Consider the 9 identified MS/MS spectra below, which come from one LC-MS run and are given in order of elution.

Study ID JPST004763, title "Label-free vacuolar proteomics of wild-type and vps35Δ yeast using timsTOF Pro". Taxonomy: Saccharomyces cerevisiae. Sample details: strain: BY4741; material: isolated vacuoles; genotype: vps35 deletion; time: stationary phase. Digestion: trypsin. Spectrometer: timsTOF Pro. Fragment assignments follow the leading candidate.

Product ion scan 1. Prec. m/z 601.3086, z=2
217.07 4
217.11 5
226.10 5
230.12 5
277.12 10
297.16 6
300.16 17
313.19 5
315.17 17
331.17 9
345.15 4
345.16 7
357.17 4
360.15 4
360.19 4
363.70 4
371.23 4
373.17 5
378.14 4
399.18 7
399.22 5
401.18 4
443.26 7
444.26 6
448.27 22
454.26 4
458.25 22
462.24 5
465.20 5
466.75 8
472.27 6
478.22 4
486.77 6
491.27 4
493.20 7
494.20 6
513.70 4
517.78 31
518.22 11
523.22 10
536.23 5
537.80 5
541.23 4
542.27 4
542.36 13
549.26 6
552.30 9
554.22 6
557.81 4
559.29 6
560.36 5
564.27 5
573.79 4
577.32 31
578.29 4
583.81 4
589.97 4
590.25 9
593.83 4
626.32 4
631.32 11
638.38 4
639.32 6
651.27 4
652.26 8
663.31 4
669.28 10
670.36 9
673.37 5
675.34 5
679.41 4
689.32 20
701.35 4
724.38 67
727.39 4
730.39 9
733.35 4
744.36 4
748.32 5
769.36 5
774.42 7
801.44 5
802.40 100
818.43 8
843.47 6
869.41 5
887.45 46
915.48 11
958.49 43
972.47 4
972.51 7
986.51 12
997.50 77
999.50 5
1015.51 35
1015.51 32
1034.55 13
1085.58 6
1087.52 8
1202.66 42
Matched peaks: y2-NH3 = 217.11, b3-H2O = 297.16, b3 = 315.17, y4 = 448.27, int YFET = 541.23, y5 = 577.32, y6 = 724.38, y7 = 887.45, y8-H2O = 997.50, y8 = 1015.51
First choice: SVQYFETLSK, probability 99%
Molecular formula: C55H84N12O18; Error: -0.0 ppm; Explained intensity: 28%; From protein: Protein ECM30 (ECM30, Q06673); Location: 942-951

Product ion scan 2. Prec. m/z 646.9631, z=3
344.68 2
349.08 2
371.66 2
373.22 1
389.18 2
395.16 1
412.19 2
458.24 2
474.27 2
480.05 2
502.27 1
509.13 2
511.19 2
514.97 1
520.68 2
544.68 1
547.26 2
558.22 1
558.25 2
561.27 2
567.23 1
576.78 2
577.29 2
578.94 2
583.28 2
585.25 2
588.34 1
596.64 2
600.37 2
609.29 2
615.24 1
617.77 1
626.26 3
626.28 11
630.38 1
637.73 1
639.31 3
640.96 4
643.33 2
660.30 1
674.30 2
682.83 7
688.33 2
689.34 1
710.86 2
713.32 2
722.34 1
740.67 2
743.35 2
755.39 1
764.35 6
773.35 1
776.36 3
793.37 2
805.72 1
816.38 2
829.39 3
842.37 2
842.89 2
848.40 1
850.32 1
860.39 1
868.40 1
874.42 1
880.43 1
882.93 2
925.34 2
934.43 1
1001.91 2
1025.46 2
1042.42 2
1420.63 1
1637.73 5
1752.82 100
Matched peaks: int PQY = 389.18, b4-NH3 = 395.16, b4 = 412.19, int PQYL = 502.27, b5-NH3 = 558.22, y12-NH3²⁺ = 617.77, y12²⁺ = 626.28, y7 = 639.31, precursor-H2O³⁺ = 640.96, y13-NH3²⁺ = 674.30, y13²⁺ = 682.83, b6 = 688.33, y14²⁺ = 764.35, y8 = 776.36, y9-H2O = 829.39, y16-NH3²⁺ = 868.40, b7 = 874.42, y10 = 934.43, y15-H2O = 1637.73, y16 = 1752.82
First choice: GEPQYLWMSAHGGGSAYK, probability 90%
Molecular formula: C87H123N23O26S; Error: -2.9 ppm; Explained intensity: 64%; From protein: Vacuolar protein sorting-associated protein 62 (VPS62, P53285); Location: 239-256

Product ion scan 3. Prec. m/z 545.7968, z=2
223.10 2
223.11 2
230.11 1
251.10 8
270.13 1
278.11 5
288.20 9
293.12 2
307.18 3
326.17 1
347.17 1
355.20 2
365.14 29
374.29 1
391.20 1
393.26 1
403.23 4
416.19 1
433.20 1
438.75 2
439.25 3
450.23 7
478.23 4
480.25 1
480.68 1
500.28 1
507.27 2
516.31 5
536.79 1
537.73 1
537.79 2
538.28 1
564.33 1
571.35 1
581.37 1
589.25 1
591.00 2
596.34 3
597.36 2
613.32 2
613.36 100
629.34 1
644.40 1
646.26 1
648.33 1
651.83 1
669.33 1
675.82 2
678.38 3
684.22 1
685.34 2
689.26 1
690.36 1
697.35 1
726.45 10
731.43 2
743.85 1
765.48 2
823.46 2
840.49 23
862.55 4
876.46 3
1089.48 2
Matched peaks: a2 = 223.11, b2 = 251.10, int YN = 278.11, y2 = 288.20, y5²⁺ = 307.18, int PID = 326.17, b3 = 365.14, int YNI = 391.20, y3 = 403.23, int IPID = 439.25, a4 = 450.23, b4 = 478.23, y4 = 516.31, precursor-H2O²⁺ = 536.79, y5-NH3 = 596.34, y5 = 613.36, y6 = 726.45, y7-NH3 = 823.46, y7 = 840.49
First choice: SYNIPIDIR, probability 99%
Molecular formula: C49H79N13O15; Error: -2.6 ppm; Explained intensity: 76%; From protein: Transcription factor tau 131 kDa subunit (TFC4, P33339); Location: 427-435

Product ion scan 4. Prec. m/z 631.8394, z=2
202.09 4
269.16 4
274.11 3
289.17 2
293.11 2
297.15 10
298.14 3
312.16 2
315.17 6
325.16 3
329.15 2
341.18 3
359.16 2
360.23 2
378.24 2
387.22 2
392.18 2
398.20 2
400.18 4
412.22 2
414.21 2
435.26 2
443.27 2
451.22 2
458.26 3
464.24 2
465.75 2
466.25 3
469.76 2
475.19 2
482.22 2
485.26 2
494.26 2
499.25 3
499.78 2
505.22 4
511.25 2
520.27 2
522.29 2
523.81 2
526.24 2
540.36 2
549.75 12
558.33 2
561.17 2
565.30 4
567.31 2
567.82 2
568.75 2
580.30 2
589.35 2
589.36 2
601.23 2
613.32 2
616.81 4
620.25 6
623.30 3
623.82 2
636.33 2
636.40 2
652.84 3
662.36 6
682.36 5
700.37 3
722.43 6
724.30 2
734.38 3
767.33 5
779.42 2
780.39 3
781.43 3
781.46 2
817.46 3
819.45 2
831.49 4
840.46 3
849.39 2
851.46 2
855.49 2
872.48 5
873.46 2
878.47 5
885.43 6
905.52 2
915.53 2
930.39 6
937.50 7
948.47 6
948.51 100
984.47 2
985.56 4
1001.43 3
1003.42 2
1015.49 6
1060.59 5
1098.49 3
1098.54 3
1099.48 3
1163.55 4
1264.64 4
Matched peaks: b2 = 202.09, b3-H2O = 297.15, b3-NH3 = 298.14, b3 = 315.17, b4 = 412.22, y8-H2O²⁺ = 465.75, y8-NH3²⁺ = 466.25, y9-H2O²⁺ = 522.29, y6 = 722.43, y7 = 851.46, y8 = 948.51
First choice: NSIPESSILFR, probability 85%
Molecular formula: C56H91N15O18; Error: -1.9 ppm; Explained intensity: 34%; From protein: Cell division control protein 24 (CDC24, P11433); Location: 755-765

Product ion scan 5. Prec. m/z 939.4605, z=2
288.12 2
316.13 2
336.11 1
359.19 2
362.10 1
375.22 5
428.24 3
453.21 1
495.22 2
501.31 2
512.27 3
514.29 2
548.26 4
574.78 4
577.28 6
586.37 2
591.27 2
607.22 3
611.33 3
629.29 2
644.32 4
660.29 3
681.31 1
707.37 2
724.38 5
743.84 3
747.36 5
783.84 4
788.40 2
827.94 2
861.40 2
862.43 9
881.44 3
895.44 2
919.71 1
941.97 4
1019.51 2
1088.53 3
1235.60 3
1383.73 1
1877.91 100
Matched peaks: y3 = 375.22, b4 = 428.24, b5-NH3 = 512.27, y5 = 577.28, b6 = 644.32, b13-NH3²⁺ = 743.84, b8 = 862.43, y15-NH3²⁺ = 895.44, precursor = 1877.91
First choice: AKLDTDFAYLYSDLDK, probability 90%
Molecular formula: C86H128N18O29; Error: -1.6 ppm; Explained intensity: 63%; From protein: Lanosterol 14-alpha demethylase CYP51 (ERG11, P10614); Location: 219-234

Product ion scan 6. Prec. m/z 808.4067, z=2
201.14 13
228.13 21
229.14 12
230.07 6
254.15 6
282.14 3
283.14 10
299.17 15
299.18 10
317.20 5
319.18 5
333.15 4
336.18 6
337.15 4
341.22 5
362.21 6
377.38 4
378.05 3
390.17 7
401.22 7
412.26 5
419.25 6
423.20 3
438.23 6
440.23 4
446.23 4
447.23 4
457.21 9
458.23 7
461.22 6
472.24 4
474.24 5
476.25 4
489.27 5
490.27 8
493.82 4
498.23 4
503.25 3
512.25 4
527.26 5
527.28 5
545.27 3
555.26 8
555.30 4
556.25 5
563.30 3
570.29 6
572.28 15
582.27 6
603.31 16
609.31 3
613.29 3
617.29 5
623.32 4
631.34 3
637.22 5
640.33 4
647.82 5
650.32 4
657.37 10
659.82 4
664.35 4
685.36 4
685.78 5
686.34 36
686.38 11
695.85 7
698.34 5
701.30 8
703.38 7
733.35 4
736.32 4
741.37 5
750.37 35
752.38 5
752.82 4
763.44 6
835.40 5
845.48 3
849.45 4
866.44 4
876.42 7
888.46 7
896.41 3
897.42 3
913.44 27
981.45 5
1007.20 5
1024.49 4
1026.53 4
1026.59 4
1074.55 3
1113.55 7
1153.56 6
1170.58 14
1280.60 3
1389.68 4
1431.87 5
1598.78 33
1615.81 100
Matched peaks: b2 = 228.13, b3-NH3 = 282.14, int NAF = 333.15, int NAFG = 390.17, b4 = 446.23, y4-NH3 = 472.24, y4 = 489.27, b6-H2O = 572.28, y5 = 603.31, y11-H2O²⁺ = 650.32, b7-H2O = 685.36, b7-NH3 = 686.34, b7 = 703.38, y6-NH3 = 733.35, y6 = 750.37, b8 = 866.44, y7-NH3 = 896.41, y7-NH3+i = 897.42, y7 = 913.44, y8 = 1026.53, y9 = 1113.55, y10-NH3 = 1153.56, y10 = 1170.58, precursor = 1615.81
First choice: LNAFGSIYFNNDLK, probability 99%
Molecular formula: C75H110N18O22; Error: -3.3 ppm; Explained intensity: 43%; From protein: Altered inheritance of mitochondria protein 9, mitochondrial (AIM9, P40053); Location: 268-281

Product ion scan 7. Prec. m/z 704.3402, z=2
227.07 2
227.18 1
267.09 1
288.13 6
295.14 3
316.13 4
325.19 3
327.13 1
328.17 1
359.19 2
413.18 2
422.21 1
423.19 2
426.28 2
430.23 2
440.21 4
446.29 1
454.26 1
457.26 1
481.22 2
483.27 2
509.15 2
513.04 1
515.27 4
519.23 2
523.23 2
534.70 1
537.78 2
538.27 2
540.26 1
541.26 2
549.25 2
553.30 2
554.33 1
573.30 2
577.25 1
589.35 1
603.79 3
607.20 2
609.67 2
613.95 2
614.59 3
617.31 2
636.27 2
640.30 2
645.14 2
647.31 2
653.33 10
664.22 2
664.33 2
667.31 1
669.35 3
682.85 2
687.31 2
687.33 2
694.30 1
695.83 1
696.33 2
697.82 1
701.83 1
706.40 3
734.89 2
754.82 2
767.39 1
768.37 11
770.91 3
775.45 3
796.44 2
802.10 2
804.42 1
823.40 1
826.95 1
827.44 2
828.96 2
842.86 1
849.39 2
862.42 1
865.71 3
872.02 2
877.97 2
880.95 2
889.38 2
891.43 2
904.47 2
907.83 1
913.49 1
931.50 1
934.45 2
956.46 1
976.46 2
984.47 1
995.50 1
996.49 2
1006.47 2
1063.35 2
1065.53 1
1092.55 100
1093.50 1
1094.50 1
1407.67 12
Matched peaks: a2 = 288.13, b2 = 316.13, int PNL = 325.19, b3 = 413.18, int PNLD = 440.21, y4-NH3 = 523.23, y9-NH3²⁺ = 538.27, y4 = 540.26, int PNLDL = 553.30, y5-CH4SO = 589.35, b5 = 640.30, y5 = 653.33, precursor-NH3²⁺ = 695.83, precursor-NH3²⁺+i = 696.33, y6 = 768.37, y8-CH4SO = 931.50, y8 = 995.50, y9 = 1092.55, precursor = 1407.67
First choice: WEPNLDLFM[Oxidation]AR, probability 99%
Molecular formula: C64H94N16O18S; Error: +0.4 ppm; Explained intensity: 54%; From protein: Endoplasmic oxidoreductin-1 (ERO1, Q03103); Location: 250-260

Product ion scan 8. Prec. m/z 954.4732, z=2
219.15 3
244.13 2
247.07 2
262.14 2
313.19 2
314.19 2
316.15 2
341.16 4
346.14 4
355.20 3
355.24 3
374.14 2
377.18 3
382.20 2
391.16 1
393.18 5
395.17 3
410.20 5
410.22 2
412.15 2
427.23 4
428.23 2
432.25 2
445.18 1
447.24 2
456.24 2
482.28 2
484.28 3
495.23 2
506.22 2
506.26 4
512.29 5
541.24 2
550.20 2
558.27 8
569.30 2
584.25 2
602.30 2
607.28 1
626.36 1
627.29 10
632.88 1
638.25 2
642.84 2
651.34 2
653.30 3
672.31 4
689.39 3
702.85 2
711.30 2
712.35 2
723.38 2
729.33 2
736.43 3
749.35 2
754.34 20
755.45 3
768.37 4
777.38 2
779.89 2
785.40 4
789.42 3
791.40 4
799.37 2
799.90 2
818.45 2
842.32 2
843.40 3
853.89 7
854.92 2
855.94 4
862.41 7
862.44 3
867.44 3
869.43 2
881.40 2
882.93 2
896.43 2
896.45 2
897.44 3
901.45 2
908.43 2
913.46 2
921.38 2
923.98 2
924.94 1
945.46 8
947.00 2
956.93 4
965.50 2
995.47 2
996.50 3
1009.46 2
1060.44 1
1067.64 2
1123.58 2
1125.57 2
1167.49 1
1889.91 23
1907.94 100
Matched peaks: y2-H2O = 244.13, y2 = 262.14, b3 = 313.19, y3 = 393.18, b4-NH3 = 410.20, b4 = 427.23, y4 = 506.26, b5-NH3 = 541.24, b5 = 558.27, y5 = 653.30, b6 = 672.31, y6 = 754.34, b7-NH3 = 768.37, b7 = 785.40, y14-NH3²⁺ = 853.89, y14²⁺ = 862.41, y7 = 867.44, b8-NH3 = 896.43, b8 = 913.46, precursor-H2O²⁺ = 945.46, y8 = 995.47, precursor = 1907.94
First choice: ALQNMNLQQITM[Oxidation]IMDK, probability 99%
Molecular formula: C79H138N22O26S3; Error: +0.2 ppm; Explained intensity: 50%; From protein: Vacuolar protein-sorting-associated protein 46 (DID2, P69771); Location: 106-121

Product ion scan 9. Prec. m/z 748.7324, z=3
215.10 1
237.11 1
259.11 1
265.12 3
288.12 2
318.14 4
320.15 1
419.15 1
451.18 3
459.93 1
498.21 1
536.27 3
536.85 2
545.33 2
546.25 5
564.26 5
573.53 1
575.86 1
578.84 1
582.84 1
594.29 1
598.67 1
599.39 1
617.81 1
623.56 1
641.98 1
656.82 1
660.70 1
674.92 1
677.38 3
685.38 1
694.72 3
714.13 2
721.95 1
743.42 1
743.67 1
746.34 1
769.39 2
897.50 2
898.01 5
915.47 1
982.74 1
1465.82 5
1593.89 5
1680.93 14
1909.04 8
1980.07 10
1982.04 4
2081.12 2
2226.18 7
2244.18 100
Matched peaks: b2 = 265.12, int TAD = 288.12, b3-H2O = 318.14, b4 = 451.18, a5 = 536.27, y5 = 545.33, b5-H2O = 546.25, b5 = 564.26, y10²⁺ = 582.84, y18³⁺ = 660.70, y16²⁺ = 897.50, y16²⁺+i = 898.01, y13 = 1465.82, y14 = 1593.89, y15 = 1680.93, y17 = 1909.04, y18 = 1980.07, y19 = 2081.12, precursor = 2244.18
First choice: YTADLSQITSQIHQLDVALK, probability 90%
Molecular formula: C99H162N26O33; Error: -2.0 ppm; Explained intensity: 78%; From protein: Endoplasmic reticulum junction formation protein lunapark (LNP1, P38878); Location: 22-41